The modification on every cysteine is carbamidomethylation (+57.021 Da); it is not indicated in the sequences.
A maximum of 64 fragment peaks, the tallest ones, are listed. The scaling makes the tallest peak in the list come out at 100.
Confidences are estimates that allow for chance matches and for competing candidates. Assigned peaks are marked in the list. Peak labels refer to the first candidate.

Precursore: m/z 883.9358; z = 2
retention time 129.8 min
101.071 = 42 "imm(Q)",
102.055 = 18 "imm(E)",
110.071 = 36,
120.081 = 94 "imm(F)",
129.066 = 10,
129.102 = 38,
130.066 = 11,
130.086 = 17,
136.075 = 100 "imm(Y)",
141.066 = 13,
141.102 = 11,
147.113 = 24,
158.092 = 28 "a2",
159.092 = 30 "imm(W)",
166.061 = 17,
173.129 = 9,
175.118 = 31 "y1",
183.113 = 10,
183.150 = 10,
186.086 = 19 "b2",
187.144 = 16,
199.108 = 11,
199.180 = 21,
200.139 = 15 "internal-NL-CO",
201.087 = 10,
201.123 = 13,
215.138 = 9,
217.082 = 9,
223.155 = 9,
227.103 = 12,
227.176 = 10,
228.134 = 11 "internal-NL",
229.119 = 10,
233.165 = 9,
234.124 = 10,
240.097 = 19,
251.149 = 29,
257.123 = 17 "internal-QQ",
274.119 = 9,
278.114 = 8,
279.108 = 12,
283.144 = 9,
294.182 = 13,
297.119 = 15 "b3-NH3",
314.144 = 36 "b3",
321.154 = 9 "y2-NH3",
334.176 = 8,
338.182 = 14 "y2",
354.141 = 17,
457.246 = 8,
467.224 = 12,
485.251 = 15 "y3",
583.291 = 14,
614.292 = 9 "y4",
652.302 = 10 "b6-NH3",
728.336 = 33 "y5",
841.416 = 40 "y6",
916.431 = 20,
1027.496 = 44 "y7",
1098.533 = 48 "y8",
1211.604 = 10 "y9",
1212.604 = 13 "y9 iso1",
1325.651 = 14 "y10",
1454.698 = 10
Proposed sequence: NAQQNLAWLNEFYR 0.99
Modified residues: none
Chemical formula: C80H115N23O23
Bond coverage: 12 of 13
Order not shown by the fragments: N1-A2

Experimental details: Digestion: trypsin. MS2 spectra: HCD, acquired on Q Exactive.